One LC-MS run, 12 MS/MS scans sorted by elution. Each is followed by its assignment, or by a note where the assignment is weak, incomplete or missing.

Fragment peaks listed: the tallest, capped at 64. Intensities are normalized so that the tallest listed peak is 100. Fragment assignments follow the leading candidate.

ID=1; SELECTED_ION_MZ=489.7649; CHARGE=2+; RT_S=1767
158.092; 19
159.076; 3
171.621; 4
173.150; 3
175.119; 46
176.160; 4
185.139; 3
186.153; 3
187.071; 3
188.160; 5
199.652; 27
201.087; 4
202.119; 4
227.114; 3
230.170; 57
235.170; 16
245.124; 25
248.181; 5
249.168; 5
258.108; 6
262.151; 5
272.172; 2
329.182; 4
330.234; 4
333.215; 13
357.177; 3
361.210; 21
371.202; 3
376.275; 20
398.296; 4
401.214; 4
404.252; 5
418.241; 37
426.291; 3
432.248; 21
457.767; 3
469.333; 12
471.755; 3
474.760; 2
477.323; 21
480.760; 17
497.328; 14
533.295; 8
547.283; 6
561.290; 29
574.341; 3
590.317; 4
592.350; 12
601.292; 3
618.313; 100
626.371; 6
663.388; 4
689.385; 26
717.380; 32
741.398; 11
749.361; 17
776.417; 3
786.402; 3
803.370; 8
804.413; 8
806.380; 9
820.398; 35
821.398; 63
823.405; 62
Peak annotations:
158.092: y1-NH3
159.076: internal EG-CO
175.119: y1
187.071: internal EG
201.087: internal AE
230.170: whole tag
245.124: y2-NH3
258.108: internal AEG
262.151: y2
333.215: a1
357.177: internal AEGV
361.210: b1
401.214: y4-NH3
404.252: a2
418.241: y4
432.248: b2
480.760: prec-H2O^2
533.295: a3
547.283: y5
561.290: b3
590.317: a4
601.292: y6-NH3
618.313: b4
689.385: a5
717.380: b5
776.417: a6
786.402: b6-H2O
804.413: b6
Leading candidate: (+229.16)-MAEGVSR (very high, 99%)
Explained intensity: 56%; Precursor neutral mass: 977.515 Da; Order not shown by the fragments: none

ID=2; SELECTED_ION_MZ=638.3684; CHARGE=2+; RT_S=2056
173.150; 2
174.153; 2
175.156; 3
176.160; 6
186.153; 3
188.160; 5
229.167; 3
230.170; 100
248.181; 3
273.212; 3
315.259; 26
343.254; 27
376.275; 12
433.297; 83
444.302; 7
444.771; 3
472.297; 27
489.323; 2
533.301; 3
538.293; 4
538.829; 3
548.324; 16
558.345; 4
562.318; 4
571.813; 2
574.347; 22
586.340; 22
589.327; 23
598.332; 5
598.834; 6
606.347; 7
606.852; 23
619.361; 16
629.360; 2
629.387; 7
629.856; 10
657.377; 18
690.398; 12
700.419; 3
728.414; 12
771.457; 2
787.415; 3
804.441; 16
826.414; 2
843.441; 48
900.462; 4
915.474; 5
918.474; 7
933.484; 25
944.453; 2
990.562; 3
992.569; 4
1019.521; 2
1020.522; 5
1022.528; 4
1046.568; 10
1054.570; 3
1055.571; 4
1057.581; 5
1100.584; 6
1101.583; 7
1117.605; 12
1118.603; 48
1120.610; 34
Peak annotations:
230.170: whole tag
315.259: a1
343.254: b1
376.275: y1
433.297: y2
444.302: a2
472.297: b2
548.324: y3
558.345: a3
586.340: b3
619.361: y4
629.360: prec-H2O^2
629.856: prec-NH3^2
657.377: b4
690.398: y5
700.419: a5
728.414: b5
787.415: y6-NH3
804.441: y6
826.414: b6-NH3
843.441: b6
900.462: b7
915.474: y7-H2O
933.484: y7
Leading candidate: (+229.16)-IENAADGK(+229.16) (moderate, 75%); (+229.16)-LENAADGK(+229.16) (very low, 20%)
These differ only by I and L, which have the same mass.
Precursor neutral mass: 1274.722 Da

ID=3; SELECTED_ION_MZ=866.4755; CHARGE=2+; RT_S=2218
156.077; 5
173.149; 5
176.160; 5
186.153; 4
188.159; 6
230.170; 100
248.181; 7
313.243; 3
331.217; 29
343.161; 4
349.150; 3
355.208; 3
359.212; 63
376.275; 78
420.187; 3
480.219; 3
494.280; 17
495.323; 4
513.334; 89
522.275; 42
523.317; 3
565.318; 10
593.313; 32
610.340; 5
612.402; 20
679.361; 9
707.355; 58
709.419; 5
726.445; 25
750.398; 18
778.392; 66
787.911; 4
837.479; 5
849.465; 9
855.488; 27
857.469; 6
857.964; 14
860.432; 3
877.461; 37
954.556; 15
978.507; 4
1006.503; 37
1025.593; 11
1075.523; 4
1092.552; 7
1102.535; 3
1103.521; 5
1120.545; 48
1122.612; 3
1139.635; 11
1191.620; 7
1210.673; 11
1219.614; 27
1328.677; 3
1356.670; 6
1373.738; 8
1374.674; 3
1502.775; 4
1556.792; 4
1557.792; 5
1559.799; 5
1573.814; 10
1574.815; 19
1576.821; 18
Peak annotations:
230.170: whole tag
331.217: a1
343.161: internal VEN
349.150: internal YAN
359.212: b1
376.275: y1
420.187: internal YANA
480.219: internal ENVH
494.280: a2
495.323: y2-H2O
513.334: y2
522.275: b2
565.318: a3
593.313: b3
612.402: y3
679.361: a4
707.355: b4
709.419: y4-NH3
726.445: y4
750.398: a5
778.392: b5
837.479: y5-H2O
849.465: a6
855.488: y5
857.469: prec-H2O^2
857.964: prec-NH3^2
860.432: b6-NH3
877.461: b6
954.556: y6
978.507: a7
1006.503: b7
1025.593: y7
1092.552: a8
1102.535: b8-H2O
1103.521: b8-NH3
1120.545: b8
1122.612: y8-NH3
1139.635: y8
1191.620: a9
1210.673: y9
1219.614: b9
1328.677: a10
1356.670: b10
1373.738: y10
Leading candidate: (+229.16)-EYANAVENVHK(+229.16) (very high, 99%)
Explained intensity: 89%; Protein's organism: Drosophila melanogaster; Precursor neutral mass: 1730.936 Da; Order not shown by the fragments: none

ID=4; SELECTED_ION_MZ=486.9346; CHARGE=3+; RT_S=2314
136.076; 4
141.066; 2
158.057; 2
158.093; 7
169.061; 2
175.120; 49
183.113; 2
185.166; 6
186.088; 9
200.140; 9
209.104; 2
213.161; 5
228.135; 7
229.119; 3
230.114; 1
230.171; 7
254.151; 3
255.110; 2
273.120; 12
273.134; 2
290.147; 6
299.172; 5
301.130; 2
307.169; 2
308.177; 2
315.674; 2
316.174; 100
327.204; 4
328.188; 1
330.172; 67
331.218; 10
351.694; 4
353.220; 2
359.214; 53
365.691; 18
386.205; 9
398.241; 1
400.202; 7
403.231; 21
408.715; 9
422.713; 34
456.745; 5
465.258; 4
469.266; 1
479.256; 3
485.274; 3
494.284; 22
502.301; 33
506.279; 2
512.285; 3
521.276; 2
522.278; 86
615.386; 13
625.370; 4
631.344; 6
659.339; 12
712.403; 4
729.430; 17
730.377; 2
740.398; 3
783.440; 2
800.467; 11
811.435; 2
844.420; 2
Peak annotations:
136.076: imm Y
158.093: y1-NH3
175.120: y1
185.166: internal IV-CO
186.088: internal AN
200.140: internal NI-CO
209.104: internal HA
213.161: internal IV
228.135: internal NI
229.119: internal LD
230.171: whole tag
273.120: y2-NH3
273.134: internal YH-CO
290.147: y2
299.172: internal ANI
301.130: internal YH
327.204: internal NIV
328.188: internal VLD
330.172: b3^2
331.218: a1
359.214: b1
365.691: b4^2
386.205: y3-NH3
398.241: internal ANIV
403.231: y3
422.713: b5^2
469.266: y8^2
479.256: b6^2
485.274: y4-NH3
494.284: a2
502.301: y4
522.278: b2
615.386: y5
631.344: a3
659.339: b3
712.403: y6-NH3
729.430: y6
730.377: b4
783.440: y7-NH3
800.467: y7
844.420: b5
Leading candidate: (+229.16)-EYHANIVLDR (very high, 99%)
Explained intensity: 77%; Protein's organism: Drosophila melanogaster; Precursor neutral mass: 1457.782 Da; Order not shown by the fragments: none

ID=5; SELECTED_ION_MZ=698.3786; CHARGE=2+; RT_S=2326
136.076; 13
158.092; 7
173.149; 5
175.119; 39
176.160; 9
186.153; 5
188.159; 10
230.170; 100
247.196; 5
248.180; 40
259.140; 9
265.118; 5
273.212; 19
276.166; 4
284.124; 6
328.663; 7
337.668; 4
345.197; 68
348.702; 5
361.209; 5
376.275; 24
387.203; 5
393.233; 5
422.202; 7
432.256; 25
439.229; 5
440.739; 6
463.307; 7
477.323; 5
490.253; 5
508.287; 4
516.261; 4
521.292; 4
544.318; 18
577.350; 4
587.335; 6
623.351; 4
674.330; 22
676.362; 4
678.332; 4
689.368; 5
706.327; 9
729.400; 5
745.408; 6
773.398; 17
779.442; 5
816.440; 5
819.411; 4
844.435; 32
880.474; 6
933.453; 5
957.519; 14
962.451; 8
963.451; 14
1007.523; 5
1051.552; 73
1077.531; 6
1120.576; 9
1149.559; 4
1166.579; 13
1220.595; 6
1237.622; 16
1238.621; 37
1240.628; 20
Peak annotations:
136.076: imm Y
158.092: y1-NH3
175.119: y1
230.170: whole tag
259.140: y2-NH3
265.118: internal YT
276.166: y2
345.197: b1
422.202: y3-NH3
439.229: y3
516.261: b3
623.351: y5
674.330: b5
689.368: prec-H2O^2
745.408: a6
773.398: b6
779.442: y7
816.440: a7
844.435: b7
957.519: b8
1051.552: y10
1120.576: b9
Leading candidate: (+229.16)-DGNTGVALYTR (very high, 99%)
Explained intensity: 53%; Protein's organism: Drosophila melanogaster; Precursor neutral mass: 1394.743 Da; Order not shown by the fragments: G2-N3

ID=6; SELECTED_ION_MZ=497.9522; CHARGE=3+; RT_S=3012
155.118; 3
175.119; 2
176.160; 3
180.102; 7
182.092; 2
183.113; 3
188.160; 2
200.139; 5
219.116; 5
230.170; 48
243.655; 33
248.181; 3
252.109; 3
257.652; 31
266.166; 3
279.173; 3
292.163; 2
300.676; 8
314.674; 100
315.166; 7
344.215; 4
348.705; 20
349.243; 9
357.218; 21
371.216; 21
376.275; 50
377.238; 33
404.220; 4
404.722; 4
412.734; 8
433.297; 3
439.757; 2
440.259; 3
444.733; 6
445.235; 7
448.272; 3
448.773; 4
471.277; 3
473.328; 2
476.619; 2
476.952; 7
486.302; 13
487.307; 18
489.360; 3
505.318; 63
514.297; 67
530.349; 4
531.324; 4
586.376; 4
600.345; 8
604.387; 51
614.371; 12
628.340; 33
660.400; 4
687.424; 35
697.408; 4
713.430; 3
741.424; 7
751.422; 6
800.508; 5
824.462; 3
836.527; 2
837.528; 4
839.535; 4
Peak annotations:
230.170: whole tag
252.109: internal HN
257.652: b2^2
314.674: b3^2
349.243: a1
371.216: b4^2
376.275: y1
377.238: b1
444.733: b5^2
476.619: prec-CH4SO^3
486.302: a2
487.307: y2-H2O
505.318: y2
514.297: b2
586.376: y3-H2O
600.345: a3
604.387: y3
628.340: b3
687.424: y4-CH4SO
713.430: a4
741.424: b4
751.422: y4
800.508: y5-CH4SO
824.462: b5-CH4SO
Leading candidate: (+229.16)-FHNLM(+15.99)VEK(+229.16) (very high, 99%)
Explained intensity: 73%; Protein's organism: Drosophila melanogaster; Precursor neutral mass: 1490.835 Da; Order not shown by the fragments: none

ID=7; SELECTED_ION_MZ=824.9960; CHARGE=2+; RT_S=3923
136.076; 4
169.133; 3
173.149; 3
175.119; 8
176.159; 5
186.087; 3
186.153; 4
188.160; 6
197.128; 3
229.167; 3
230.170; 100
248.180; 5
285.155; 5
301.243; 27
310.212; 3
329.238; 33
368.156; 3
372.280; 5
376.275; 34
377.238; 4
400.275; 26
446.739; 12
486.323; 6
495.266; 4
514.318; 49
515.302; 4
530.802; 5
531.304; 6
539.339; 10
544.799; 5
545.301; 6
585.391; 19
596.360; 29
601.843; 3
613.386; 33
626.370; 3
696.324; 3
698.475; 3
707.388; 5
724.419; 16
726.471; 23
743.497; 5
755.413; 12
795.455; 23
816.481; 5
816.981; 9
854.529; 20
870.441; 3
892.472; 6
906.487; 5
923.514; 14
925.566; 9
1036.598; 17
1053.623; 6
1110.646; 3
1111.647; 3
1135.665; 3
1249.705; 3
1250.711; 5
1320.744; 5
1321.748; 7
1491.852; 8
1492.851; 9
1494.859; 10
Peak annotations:
136.076: imm Y
186.087: internal AN
230.170: whole tag
285.155: internal ANV
301.243: a1
329.238: b1
372.280: a2
376.275: y1
400.275: b2
486.323: a3
514.318: b3
539.339: y2
585.391: a4
596.360: y3
613.386: b4
698.475: a5
707.388: y4-NH3
724.419: y4
726.471: b5
795.455: y5
816.481: prec-NH3^2
816.981: prec-NH3^2 iso1
854.529: b6
906.487: y6-NH3
923.514: y6
925.566: b7
1036.598: y7
1053.623: b8
1110.646: b9
1111.647: b9 iso1
1135.665: y8
1249.705: y9
1250.711: y9 iso1
1320.744: y10
1321.748: y10 iso1
Leading candidate: (+229.16)-VANVLQAQGYK(+229.16) (very high, 99%)
Explained intensity: 78%; Protein's organism: Drosophila melanogaster; Precursor neutral mass: 1647.977 Da; Order not shown by the fragments: none

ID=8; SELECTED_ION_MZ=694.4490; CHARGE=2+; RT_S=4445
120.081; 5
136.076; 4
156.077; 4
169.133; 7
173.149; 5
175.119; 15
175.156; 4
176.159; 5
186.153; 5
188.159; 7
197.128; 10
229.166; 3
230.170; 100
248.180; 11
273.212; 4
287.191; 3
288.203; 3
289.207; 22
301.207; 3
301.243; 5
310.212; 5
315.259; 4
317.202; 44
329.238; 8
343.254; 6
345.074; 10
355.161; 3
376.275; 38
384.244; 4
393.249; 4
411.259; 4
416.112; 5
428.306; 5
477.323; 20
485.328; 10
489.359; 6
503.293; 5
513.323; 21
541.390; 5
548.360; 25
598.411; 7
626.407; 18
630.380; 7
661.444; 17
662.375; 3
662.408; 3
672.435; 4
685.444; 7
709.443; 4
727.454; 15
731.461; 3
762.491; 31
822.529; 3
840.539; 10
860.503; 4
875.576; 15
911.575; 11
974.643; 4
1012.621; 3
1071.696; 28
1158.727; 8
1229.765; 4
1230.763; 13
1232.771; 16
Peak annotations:
169.133: internal PV-CO
197.128: internal PV
230.170: whole tag
289.207: a1
310.212: internal PVI
317.202: b1
376.275: y1
411.259: internal PVIT
477.323: y2
485.328: a3
513.323: b3
548.360: y3
598.411: a4
626.407: b4
661.444: y4
685.444: prec-H2O^2
709.443: b5-H2O
727.454: b5
762.491: y5
822.529: b6-H2O
840.539: b6
875.576: y6
911.575: b7
974.643: y7
1012.621: b8
1071.696: y8
Leading candidate: (+229.16)-SPVITLATK(+229.16) (very high, 99%)
Explained intensity: 69%; Protein's organism: Drosophila melanogaster; Precursor neutral mass: 1386.883 Da; Order not shown by the fragments: none

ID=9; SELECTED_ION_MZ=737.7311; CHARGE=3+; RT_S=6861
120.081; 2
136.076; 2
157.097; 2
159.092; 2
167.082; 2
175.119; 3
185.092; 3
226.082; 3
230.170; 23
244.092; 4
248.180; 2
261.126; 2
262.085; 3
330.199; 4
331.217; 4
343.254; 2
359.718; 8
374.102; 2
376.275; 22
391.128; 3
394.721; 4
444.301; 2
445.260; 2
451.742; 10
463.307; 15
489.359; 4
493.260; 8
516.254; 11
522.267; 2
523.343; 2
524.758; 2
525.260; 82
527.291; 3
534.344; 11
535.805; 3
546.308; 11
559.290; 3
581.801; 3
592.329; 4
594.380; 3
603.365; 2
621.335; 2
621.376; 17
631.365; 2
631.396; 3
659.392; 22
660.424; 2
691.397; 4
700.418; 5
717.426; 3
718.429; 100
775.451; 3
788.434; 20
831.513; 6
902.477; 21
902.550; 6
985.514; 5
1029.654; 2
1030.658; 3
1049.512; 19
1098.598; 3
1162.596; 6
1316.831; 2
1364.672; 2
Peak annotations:
157.097: internal PS-CO
167.082: internal PS-H2O
185.092: internal PS
226.082: internal EN-H2O
230.170: whole tag
244.092: internal EN
261.126: internal M(+15.99)L
262.085: internal NM(+15.99)
331.217: b1
359.718: y5^2
376.275: y1
391.128: internal ENM(+15.99)
445.260: b2
463.307: y2
534.344: y3
546.308: b3
603.365: y4-H2O
621.376: y4
631.396: a4
659.392: b4
700.418: y5-H2O
718.429: y5
788.434: b5
831.513: y6
902.477: b6
902.550: y7
985.514: b7-CH4SO
1049.512: b7
1098.598: b8-CH4SO
1162.596: b8
Leading candidate: (+229.16)-TNTIENM(+15.99)LM(+15.99)ALPSASK(+229.16) (very high, 99%)
Explained intensity: 65%; Protein's organism: Drosophila melanogaster; Precursor neutral mass: 2210.171 Da; Order not shown by the fragments: none

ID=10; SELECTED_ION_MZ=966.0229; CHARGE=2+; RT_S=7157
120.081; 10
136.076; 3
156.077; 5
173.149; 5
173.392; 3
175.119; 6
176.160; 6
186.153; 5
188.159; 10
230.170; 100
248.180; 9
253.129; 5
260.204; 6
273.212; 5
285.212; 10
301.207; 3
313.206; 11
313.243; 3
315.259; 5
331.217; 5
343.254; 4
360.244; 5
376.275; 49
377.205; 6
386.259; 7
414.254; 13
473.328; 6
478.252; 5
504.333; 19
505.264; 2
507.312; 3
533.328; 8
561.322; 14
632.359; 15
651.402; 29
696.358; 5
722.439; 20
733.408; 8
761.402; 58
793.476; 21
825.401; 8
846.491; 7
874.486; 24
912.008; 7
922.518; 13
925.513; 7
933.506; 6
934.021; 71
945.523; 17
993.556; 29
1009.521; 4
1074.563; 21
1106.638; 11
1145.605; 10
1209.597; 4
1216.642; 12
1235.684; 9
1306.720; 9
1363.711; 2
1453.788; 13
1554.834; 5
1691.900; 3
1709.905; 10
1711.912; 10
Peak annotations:
120.081: imm F
230.170: whole tag
376.275: y1
377.205: b1
414.254: b2-CH4SO
478.252: b2
504.333: y2
561.322: b3-CH4SO
632.359: b4-CH4SO
651.402: y3
696.358: b4
722.439: y4
761.402: b5-CH4SO
793.476: y5
825.401: b5
874.486: b6-CH4SO
922.518: y6
934.021: prec-CH4SO^2
945.523: b7-CH4SO
993.556: y7
1009.521: b7
1074.563: b8-CH4SO
1106.638: y8
1145.605: b9-CH4SO
1209.597: b9
1216.642: b10-CH4SO
1235.684: y9
1306.720: y10
1363.711: b11-CH4SO
1453.788: y11
1554.834: y12
Leading candidate: (+229.16)-M(+15.99)TFAEIAEAAFQK(+229.16) (very high, 99%)
Explained intensity: 76%; Protein's organism: Drosophila melanogaster; Precursor neutral mass: 1930.031 Da; Order not shown by the fragments: none

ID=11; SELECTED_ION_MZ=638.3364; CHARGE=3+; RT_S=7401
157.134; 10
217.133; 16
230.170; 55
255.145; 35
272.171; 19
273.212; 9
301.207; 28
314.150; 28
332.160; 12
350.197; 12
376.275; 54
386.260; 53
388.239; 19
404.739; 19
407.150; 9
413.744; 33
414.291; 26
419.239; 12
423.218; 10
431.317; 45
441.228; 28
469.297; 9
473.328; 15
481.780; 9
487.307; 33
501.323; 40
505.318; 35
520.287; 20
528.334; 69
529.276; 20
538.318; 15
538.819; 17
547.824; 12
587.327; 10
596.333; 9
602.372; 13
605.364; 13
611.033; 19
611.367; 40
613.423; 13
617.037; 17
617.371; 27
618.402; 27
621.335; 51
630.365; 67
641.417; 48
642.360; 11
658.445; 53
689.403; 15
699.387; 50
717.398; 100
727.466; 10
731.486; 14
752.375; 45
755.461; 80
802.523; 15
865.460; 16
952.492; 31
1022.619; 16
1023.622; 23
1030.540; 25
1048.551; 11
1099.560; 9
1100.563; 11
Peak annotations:
230.170: whole tag
255.145: y2-NH3
272.171: y2
314.150: internal SPF-H2O
332.160: internal SPF
388.239: b2
419.239: y3
473.328: a3
501.323: b3
520.287: y4
602.372: a4
621.335: y5
630.365: b4
689.403: a5
699.387: b5-H2O
717.398: b5
752.375: y6
865.460: y7
952.492: y8
1030.540: b8-H2O
1048.551: b8
1099.560: y9
1100.563: y9 iso1
Leading candidate: (+229.16)-TGIESPFSLMTTFPR (high, 90%)
Explained intensity: 41%; Precursor neutral mass: 1911.987 Da; Order not shown by the fragments: T1-G2, P14-R15

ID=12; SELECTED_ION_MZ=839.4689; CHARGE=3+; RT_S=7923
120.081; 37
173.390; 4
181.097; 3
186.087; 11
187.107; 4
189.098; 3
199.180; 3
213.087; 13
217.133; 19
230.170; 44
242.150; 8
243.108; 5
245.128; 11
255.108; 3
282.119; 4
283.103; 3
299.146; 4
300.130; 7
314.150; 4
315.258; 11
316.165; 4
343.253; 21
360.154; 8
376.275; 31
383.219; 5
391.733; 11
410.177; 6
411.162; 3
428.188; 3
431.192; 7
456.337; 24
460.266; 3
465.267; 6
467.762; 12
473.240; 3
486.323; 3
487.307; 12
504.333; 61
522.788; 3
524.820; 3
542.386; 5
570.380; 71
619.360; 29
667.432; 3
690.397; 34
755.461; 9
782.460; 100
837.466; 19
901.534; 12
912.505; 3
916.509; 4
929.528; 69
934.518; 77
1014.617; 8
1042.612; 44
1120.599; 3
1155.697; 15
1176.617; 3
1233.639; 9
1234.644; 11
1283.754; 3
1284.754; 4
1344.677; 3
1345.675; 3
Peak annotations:
120.081: imm F
186.087: internal QG
213.087: internal PD
217.133: internal PF-CO
230.170: whole tag
242.150: internal LQ
243.108: internal QGG
245.128: internal PF
300.130: internal QGGG
315.258: a1
316.165: internal PFA
343.253: b1
360.154: internal PDF
376.275: y1
431.192: internal PFAD
456.337: b2
467.762: y6^2
473.240: internal PDFL
486.323: y2-H2O
487.307: y2-NH3
504.333: y2
522.788: y7-H2O^2
542.386: a3
570.380: b3
619.360: y3
667.432: b4
690.397: y4
782.460: b5
837.466: y5
901.534: a6
912.505: b6-NH3
916.509: y6-H2O
929.528: b6
934.518: y6
1014.617: a7
1042.612: b7
1155.697: b8
1176.617: y9
1233.639: y10
1234.644: y10 iso1
1283.754: b9
1284.754: b9 iso1
1344.677: y11-NH3
1345.675: y11-NH3 iso1
Leading candidate: (+229.16)-ILNPDFLLQGGGQPFADQK(+229.16) (very high, 99%)
Explained intensity: 91%; Protein's organism: Drosophila melanogaster; Precursor neutral mass: 2515.385 Da; Order not shown by the fragments: G11-Q13

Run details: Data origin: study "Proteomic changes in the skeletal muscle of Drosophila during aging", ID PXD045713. The sample derives from Drosophila melanogaster. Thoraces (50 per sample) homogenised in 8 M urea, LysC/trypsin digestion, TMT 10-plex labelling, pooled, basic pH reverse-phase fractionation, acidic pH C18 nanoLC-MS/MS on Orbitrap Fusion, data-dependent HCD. Recorded for this sample: run type: fraction series; strain: w1118; material: thorax (skeletal muscle), male; mixed conditions: age 1 week and 8 weeks; fraction: 9. The protease here was trypsin. MS instrument: Orbitrap Fusion | fragmentation: HCD.